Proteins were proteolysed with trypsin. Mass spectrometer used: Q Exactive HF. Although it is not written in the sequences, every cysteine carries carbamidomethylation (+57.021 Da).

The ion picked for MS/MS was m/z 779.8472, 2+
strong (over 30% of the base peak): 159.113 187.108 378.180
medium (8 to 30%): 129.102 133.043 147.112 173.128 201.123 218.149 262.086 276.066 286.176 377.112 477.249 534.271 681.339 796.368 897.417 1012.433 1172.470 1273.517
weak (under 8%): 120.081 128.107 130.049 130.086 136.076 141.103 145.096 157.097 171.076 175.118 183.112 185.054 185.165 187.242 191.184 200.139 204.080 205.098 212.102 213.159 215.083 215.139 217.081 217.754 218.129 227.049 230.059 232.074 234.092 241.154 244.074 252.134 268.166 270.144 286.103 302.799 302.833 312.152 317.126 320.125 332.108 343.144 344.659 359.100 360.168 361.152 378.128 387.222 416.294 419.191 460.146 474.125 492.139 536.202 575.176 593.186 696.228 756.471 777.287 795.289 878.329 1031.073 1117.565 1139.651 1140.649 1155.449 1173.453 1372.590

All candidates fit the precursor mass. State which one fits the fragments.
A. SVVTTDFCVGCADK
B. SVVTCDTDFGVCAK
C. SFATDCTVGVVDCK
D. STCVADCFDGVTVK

Candidate B: SVVTCDTDFGVCAK. Matched b and y ion counts: 7 for A, 15 for B, 1 for C and 1 for D.

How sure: secure, 99%
Ions assigned:
147.11 y1
218.15 y2
378.18 y3
477.25 y4
534.27 y5
681.34 y6
796.37 y7
897.42 y8
1012.43 y9
1172.47 y10
1273.52 y11
1372.59 y12
187.11 b2
286.18 b3
387.22 b4
129.10 y1-18
130.09 y1-17
200.14 y2-18
201.12 y2-17
360.17 y3-18
361.15 y3-17
1155.45 y10-17
268.17 b3-18
159.11 a2
157.10 int(GV)
204.08 int(CA-28)
205.10 int(FG)
217.08 int(DT)
232.07 int(CA)
234.09 int(TC-28)
244.07 int(TC-18)
262.09 int(TC)
276.07 int(CD)
317.13 int(GVC)
320.13 int(DFG)
332.11 int(DTD)
359.10 int(TCD-18)
377.11 int(TCD)
419.19 int(DFGV)
492.14 int(CDTD)
120.08 F immonium
133.04 C(cam) immonium